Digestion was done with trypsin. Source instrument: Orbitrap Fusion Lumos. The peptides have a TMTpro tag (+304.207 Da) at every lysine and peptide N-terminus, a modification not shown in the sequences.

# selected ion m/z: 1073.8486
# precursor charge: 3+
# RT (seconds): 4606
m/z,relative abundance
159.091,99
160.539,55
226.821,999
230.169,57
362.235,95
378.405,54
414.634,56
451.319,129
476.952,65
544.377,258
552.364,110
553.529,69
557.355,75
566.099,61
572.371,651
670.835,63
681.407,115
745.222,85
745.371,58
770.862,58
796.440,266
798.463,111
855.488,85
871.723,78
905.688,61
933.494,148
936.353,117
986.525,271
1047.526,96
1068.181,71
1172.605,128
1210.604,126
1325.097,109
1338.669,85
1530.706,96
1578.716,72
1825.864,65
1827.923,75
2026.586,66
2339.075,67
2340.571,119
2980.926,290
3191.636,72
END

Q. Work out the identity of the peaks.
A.
  451.32 y1 +K
  552.36 y2 +T
  681.41 y3 +E
  796.44 y4 +D
  933.49 y5 +H
  1047.53 y6 +N
  1210.60 y7 +Y
  1338.67 y8 +Q
  770.86 y10^2 +AM
  362.24 b1 +G
  572.37 b3 +PI
  798.46 b5 +PE
  855.49 b6 +G
  986.53 b7 +M
  1172.61 b8 +W
  544.38 a3
  1068.18 prec-NH3^3
  159.09 immonium W

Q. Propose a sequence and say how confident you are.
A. GPIPEGMWGYDATAMQYNHDETK (99%)

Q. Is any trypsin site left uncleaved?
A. No missed sites.

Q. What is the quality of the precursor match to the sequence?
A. Error -1.8 ppm vs. calculated m/z 1073.8505.

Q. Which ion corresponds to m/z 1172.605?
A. m/z: 1172.605 | Ion: b8 | Description: the first 8 residues (GPIPEGMW), charge 1+